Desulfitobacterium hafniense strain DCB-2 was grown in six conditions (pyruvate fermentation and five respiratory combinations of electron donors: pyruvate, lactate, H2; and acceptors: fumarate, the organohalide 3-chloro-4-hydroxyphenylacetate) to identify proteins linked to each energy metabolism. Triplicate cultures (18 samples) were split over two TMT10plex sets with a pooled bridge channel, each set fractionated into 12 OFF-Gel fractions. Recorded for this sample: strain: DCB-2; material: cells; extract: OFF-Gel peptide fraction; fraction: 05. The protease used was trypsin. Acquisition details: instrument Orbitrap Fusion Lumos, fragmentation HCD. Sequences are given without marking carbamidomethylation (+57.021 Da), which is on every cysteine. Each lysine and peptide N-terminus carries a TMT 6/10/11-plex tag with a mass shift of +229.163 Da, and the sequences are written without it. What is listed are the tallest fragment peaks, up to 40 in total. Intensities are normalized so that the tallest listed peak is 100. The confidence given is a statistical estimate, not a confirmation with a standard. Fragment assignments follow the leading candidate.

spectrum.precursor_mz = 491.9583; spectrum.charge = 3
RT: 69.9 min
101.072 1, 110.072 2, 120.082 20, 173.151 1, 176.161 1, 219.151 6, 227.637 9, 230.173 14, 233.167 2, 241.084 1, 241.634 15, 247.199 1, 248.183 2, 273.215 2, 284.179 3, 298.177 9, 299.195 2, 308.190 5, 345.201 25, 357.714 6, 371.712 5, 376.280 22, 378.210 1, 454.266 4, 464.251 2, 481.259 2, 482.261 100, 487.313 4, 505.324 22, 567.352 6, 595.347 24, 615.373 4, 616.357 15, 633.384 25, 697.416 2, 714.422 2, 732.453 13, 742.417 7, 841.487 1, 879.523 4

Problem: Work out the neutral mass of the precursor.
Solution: Taking the proton mass 1.00728 off the m/z and then multiplying by 3 gives 1472.853 Da.

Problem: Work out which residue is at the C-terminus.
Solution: K, that is, lysine.

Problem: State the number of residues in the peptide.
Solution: Residue count: 8.

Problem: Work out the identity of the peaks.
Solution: 482.26 -> b2+, 345.20 -> b1+, 633.38 -> y3+, 595.35 -> b3+, 376.28 -> y1+, 505.32 -> y2+, 120.08 -> Imm-F, 616.36 -> y3-NH3+, 241.63 -> b2++, 230.17 -> intact tag, 732.45 -> y4+, 298.18 -> b3++, 742.42 -> b4+, 567.35 -> a3+, 371.71 -> b4++, 308.19 -> y3-H2O++, 879.52 -> y5+, 454.27 -> a2+, 487.31 -> y2-H2O+, 615.37 -> y3-H2O+, 714.42 -> a4+, 110.07 -> Imm-H, 464.25 -> b2-H2O+, 841.49 -> b5+, 101.07 -> Imm-Q

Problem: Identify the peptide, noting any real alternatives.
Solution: N[Deamidated]HIFVQEK
Confidence: 0.99

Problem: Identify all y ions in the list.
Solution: y1, y2, y3, y4 and y5.

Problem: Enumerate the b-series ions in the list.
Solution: b1, b2, b3, b4 and b5.

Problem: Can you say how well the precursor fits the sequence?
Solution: Against the calculated m/z of 491.9537, the error is +9.3 ppm.